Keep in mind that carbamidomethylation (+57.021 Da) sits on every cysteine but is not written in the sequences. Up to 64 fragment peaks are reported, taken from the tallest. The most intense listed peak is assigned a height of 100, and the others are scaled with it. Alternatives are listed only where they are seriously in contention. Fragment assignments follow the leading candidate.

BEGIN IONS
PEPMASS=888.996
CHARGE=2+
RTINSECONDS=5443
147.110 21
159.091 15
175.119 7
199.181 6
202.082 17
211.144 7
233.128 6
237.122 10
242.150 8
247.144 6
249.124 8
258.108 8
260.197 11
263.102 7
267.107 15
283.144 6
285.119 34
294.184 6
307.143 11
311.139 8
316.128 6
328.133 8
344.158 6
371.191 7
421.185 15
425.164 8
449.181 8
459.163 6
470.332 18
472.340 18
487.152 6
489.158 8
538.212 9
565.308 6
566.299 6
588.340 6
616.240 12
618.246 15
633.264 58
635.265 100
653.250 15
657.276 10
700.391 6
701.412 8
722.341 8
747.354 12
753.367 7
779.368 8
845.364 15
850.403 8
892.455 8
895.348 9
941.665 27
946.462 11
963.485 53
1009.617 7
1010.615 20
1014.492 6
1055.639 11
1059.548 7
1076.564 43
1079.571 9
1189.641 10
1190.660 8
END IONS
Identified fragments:
| m/z | ion |
|---|---|
| 147.110 | y1 |
| 260.197 | y2 |
| 588.340 | y5 |
| 701.412 | y6 |
| 1055.639 | y10 |
| 722.341 | b6 |
| 779.368 | b7 |
| 892.455 | b8 |
| 963.485 | b9 |
| 1076.564 | b10 |
| 1189.641 | b11 |
| 946.462 | b9-NH3 |
| 1059.548 | b10-NH3 |
| 199.181 | a2 |
| 242.150 | internal GLA |
| 371.191 | internal IQE |
Best candidate: ILDNHEGLALIQEAIK, 99%
Modifications: none; Cleavages seen: 8 of 15; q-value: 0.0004; Measured neutral mass: 1775.977 Da; Termini: one end was not made by the enzyme

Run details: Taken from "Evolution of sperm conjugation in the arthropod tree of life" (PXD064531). The sample: organism: Cuerna striata; material: spermatostyles (pooled from several males); extract: SDS-PAGE gel slice, in-gel tryptic digest; fraction: gel slice 3. The proteins had been digested by trypsin. Spectra from Orbitrap Fusion Lumos.